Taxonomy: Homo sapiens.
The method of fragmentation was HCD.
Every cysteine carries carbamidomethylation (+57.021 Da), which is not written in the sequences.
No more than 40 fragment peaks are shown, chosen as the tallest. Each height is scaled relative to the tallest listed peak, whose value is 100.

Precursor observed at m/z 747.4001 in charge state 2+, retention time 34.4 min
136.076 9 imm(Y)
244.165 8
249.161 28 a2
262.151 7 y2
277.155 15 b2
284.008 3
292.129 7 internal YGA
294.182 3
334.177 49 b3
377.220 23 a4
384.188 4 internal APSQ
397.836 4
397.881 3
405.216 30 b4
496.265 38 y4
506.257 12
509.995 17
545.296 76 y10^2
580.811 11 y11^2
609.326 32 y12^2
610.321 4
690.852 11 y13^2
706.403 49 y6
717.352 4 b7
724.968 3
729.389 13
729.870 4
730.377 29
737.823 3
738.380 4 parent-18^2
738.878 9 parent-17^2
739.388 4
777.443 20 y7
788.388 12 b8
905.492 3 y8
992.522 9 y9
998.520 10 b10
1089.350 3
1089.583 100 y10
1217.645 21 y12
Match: LYGAPSQAPLPHSR
Match confidence: 0.99
Precursor mass error: +4.7 ppm | Matched intensity: 84% | Backbone bonds with an ion: 10 of 13 | Source protein: Coiled-coil domain-containing protein 120 (CCDC120, Q96HB5) | Species: Homo sapiens | Observed mass: 1492.786 Da | Order not fixed by the main ion series: P9-L10, P11-H12, S13-R14